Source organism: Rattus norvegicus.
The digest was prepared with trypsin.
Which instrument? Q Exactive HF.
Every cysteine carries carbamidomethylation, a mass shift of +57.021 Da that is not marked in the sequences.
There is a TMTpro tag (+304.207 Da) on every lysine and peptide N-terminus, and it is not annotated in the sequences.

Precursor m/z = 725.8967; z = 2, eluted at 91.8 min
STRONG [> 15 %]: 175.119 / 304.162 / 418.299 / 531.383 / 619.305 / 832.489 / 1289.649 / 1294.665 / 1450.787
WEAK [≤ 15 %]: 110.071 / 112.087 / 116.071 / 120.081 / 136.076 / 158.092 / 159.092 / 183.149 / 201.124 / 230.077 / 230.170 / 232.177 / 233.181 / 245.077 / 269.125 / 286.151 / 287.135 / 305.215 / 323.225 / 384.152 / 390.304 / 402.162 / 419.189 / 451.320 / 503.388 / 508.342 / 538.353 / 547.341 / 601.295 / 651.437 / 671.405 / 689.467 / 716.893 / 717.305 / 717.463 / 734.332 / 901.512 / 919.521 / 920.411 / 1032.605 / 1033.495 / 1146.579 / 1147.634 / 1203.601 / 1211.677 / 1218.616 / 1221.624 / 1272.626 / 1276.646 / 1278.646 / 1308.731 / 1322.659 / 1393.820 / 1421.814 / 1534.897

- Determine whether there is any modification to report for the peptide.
  The answer is no.

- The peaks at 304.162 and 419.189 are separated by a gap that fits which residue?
  With a residue mass of 115.027, aspartate (D) matches the gap of 115.027.

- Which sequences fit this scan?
  LIWDSLDER
Assignment confidence: firm

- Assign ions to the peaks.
  304.162 y2, 1450.787 p, 619.305 y5, 418.299 b1, 175.119 y1, 832.489 b4, 531.383 b2, 1147.634 b7, 1033.495 y8, 920.411 y7, 919.521 b5, 305.215 intact tag, 390.304 a1, 159.092 immonium W, 717.463 b3, 734.332 y6, 287.135 y2-NH3, 402.162 y3-NH3, 158.092 y1-NH3, 419.189 y3, 901.512 b5-H2O, 286.151 y2-H2O, 1032.605 b6, 112.087 immonium R-NH3, 717.305 y6-NH3, 503.388 a2, 245.077 int. DE, 601.295 y5-H2O, 689.467 a3, 201.124 int. SL, 716.893 p-H2O^2

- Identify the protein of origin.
  Dystonin (Dst, A0A8I5ZQD4), residues 6449 to 6457 (shared; other genes: 1).

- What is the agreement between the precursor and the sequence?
  The expected m/z is 725.8967, making the error 0.0 ppm.

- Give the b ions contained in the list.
  b1, b2, b3, b4, b5, b6 and b7.

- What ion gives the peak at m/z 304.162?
  m/z 304.162 is y2: the last 2 residues (ER), charge 1+.